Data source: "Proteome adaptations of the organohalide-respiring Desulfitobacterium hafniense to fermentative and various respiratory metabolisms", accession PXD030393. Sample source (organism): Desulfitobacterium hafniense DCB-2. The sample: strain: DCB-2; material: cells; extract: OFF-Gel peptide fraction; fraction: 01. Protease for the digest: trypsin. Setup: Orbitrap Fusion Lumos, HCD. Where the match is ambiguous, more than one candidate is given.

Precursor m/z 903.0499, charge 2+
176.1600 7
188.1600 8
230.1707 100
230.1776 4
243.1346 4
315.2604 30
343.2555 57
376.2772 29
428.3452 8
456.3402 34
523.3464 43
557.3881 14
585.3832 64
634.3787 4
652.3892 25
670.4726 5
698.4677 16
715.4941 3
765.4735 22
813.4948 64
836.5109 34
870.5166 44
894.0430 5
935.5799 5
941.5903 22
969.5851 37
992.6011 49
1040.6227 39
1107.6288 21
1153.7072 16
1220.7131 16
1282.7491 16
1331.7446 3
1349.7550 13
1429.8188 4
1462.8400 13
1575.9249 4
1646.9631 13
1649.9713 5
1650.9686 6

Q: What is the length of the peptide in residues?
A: Residues: 12.

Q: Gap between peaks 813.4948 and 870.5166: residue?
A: It works out to 57.0218, which fits glycine (G) (residue mass 57.0215).

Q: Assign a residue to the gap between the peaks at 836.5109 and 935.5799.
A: Subtraction gives 99.0690, which matches the residue mass of valine (V) (99.0684).

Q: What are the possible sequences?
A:
#1 (tmt)-LLELDGVALEFK(tmt): 0.99

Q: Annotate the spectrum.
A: 376.28 (y1+); 523.35 (y2+); 652.39 (y3+); 765.47 (y4+); 836.51 (y5+); 935.58 (y6+); 992.60 (y7+); 1107.63 (y8+); 1220.71 (y9+); 1349.76 (y10+); 1462.84 (y11+); 343.26 (b1+); 456.34 (b2+); 585.38 (b3+); 698.47 (b4+); 813.49 (b5+); 870.52 (b6+); 969.59 (b7+); 1040.62 (b8+); 1153.71 (b9+); 1282.75 (b10+); 1429.82 (b11+); 634.38 (y3-H2O+); 1331.74 (y10-H2O+); 315.26 (a1+); 428.35 (a2+); 557.39 (a3+); 670.47 (a4+); 941.59 (a7+); 894.04 (precursor-H2O++); 243.13 (internal LE); 230.17 (intact tag)

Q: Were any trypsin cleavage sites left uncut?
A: It has none.